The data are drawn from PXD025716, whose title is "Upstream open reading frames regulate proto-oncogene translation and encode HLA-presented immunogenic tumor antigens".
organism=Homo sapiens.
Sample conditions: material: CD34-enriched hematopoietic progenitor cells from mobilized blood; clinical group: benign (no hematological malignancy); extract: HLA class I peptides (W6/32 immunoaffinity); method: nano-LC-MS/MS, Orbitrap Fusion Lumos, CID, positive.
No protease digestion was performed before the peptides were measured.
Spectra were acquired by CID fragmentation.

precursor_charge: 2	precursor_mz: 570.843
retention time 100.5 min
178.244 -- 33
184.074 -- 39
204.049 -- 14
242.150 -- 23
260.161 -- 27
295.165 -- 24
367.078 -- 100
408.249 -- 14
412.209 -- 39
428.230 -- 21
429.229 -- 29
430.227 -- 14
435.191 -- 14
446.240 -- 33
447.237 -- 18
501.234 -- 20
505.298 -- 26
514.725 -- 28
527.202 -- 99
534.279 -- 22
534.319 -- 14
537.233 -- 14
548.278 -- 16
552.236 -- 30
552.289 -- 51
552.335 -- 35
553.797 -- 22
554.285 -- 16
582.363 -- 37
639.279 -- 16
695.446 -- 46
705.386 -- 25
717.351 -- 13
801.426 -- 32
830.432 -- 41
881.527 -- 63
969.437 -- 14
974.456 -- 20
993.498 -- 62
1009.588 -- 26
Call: LLINQLWQL
Certainty: near certain, 99%
Bond coverage: 5 of 8; Protein: Ribosome biogenesis regulatory protein homolog (RRS1, Q15050); Position in protein: 71-79; Measured neutral mass: 1139.671 Da
Peak labels: y2-H2O 242.150; y2 260.161; y3-H2O 428.230; y3 446.240; b5 582.363; b6 695.446; y6 801.426; b7 881.527; b8 1009.588